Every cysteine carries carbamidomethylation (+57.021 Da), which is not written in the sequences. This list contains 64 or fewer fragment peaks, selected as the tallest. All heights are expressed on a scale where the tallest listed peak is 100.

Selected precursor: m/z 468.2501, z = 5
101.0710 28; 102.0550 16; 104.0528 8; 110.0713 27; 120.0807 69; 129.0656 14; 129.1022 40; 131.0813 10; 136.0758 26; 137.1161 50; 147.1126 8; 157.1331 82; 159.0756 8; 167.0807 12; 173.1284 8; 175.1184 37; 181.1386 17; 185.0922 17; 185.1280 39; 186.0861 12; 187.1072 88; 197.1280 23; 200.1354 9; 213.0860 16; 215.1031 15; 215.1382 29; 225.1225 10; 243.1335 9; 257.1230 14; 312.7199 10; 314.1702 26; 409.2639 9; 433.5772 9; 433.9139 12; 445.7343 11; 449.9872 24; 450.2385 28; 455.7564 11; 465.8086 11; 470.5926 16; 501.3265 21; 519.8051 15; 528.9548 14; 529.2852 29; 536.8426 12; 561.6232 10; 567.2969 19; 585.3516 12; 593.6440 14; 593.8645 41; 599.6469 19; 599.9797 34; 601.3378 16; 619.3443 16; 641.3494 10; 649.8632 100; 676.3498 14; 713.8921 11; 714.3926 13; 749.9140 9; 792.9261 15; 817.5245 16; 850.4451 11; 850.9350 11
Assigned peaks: 175.1184: y1, 455.7564: y7^2, 519.8051: y8^2, 601.3378: y9^2, 649.8632: y10^2, 433.5772: y10^3, 713.8921: y11^2, 792.9261: y13^2, 528.9548: y13^3, 850.4451: y14^2, 567.2969: y14^3, 599.6469: y15^3, 185.1280: b2, 314.1702: b3, 641.3494: y10-NH3^2, 157.1331: a2, 101.0710: immonium Q, 102.0550: immonium E, 110.0713: immonium H, 136.0758: immonium Y, 433.9139: y10^3 13C, 599.9797: y15^3 13C, 714.3926: y11^2 13C
Best candidate: AIEINPDSAQPYKWRGKAHR
How sure: near certain, 99%
PTMs: none; Chemical formula: C104H161N33O29; Monoisotopic mass: 2336.2138 Da; Error: +0.1 ppm; Matched intensity: 42%; Bond coverage: 11 of 19; Neutral mass: 2336.214 Da

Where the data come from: Sample source (organism): Homo sapiens. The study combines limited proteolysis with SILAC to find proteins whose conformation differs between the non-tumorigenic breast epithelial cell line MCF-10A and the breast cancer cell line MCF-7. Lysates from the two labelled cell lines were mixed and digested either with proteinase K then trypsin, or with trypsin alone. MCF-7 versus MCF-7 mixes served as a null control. Protein digestion was performed with trypsin. Tandem mass spectra were obtained by HCD.